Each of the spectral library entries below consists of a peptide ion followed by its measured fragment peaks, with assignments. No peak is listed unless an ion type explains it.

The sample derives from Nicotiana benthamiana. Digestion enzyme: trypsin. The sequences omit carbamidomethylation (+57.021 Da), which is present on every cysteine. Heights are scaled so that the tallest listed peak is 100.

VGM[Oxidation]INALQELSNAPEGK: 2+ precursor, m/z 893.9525
picco 304.133 int. 40 "b3";
picco 430.225 int. 80 "y4";
picco 501.265 int. 53 "y5";
picco 531.256 int. 15 "b5";
picco 585.273 int. 35 "b6-NH3";
picco 602.300 int. 19 "b6";
picco 687.387 int. 15 "a7";
picco 702.337 int. 74 "y7";
picco 715.383 int. 57 "b7";
picco 815.422 int. 100 "y8";
picco 1072.530 int. 59 "y10";
picco 1185.607 int. 26 "y11";
picco 1256.648 int. 31 "y12";
picco 1370.684 int. 18 "y13"
Confidence: 0.99

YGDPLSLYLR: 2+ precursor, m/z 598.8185
picco 221.090 int. 5 "b2";
picco 433.166 int. 7 "b4";
picco 451.263 int. 3 "y3";
picco 488.769 int. 3 "y8(2+)";
picco 546.258 int. 5 "b5";
picco 564.350 int. 4 "y4";
picco 615.278 int. 3 "b6-H2O";
picco 651.384 int. 32 "y5";
picco 764.464 int. 18 "y6";
picco 861.518 int. 100 "y7";
picco 976.550 int. 11 "y8";
picco 1033.581 int. 7 "y9";
picco 1196.634 int. 36 "prec"
Confidence: 0.99

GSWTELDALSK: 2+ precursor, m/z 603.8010
picco 523.259 int. 31 "y9-NH3(2+)";
picco 531.782 int. 57 "y9(2+)";
picco 594.802 int. 40 "prec-H2O(2+)";
picco 646.374 int. 24 "y6";
picco 674.319 int. 30 "b6";
picco 775.422 int. 81 "y7";
picco 860.377 int. 12 "b8";
picco 876.469 int. 100 "y8";
picco 1062.541 int. 22 "y9"
Confidence: 0.99